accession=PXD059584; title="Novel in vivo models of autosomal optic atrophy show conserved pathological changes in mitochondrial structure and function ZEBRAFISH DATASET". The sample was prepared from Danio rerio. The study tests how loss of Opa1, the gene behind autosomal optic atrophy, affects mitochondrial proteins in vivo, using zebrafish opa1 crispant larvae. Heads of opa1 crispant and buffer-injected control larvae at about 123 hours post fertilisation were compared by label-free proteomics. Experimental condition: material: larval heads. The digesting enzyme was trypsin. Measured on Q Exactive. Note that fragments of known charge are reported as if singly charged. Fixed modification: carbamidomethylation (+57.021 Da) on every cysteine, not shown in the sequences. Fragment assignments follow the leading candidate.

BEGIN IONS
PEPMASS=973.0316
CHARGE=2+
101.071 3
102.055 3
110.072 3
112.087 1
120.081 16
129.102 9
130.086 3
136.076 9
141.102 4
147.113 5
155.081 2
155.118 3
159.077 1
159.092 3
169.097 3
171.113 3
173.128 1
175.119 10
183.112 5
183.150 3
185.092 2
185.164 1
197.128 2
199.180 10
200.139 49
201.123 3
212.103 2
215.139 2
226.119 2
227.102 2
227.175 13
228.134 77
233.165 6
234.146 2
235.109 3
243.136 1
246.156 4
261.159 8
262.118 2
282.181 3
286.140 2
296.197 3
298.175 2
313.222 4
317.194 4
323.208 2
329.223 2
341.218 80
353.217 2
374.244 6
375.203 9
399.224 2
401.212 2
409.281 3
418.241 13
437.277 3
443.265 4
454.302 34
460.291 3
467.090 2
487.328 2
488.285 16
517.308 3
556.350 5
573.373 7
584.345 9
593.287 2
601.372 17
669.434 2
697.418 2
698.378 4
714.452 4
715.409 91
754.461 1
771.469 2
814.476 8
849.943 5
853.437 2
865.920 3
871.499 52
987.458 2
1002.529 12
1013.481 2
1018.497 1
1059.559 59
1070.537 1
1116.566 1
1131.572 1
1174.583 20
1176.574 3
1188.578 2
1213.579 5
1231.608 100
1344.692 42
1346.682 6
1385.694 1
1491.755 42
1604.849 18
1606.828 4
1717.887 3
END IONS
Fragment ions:
imm(R-NH3): 112.087
imm(F): 120.081
internal-LG: 171.113
internal-TV-CO: 173.128
y1: 175.119
internal-TV-H2O: 183.112
internal-VP: 197.128
internal-II-CO: 199.180
a2: 200.139
internal-TV: 201.123
internal-II: 227.175
b2: 228.134
internal-LF-CO: 233.165
y2: 246.156
internal-LF: 261.159
internal-LGD: 286.140
internal-VPT: 298.175
a3: 313.222
y3: 317.194
b3-H2O: 323.208
b3: 341.218
internal-ILF: 374.244
internal-PTVT: 399.224
y4-NH3: 401.212
y4: 418.241
b4-NH3: 437.277
b4: 454.302
internal-IILF: 487.328
y5: 517.308
a5: 573.373
b5-NH3: 584.345
b5: 601.372
y7-NH3: 698.378
b6: 714.452
y7: 715.409
b7: 771.469
y8: 814.476
y9: 871.499
y10: 1002.529
y11: 1059.559
b11: 1131.572
y12: 1174.583
y13: 1231.608
y14: 1344.692
y15: 1491.755
y16: 1604.849
Suggested sequence: NIILFLGDGMGVPTVTAAR (confidence 99%)
PTMs: none
Precursor error: -0.8 ppm
Cleavages seen: 16 of 18
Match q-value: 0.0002
Neutral mass: 1944.049 Da
Residues the ladder does not order: N1-I2, P13-T14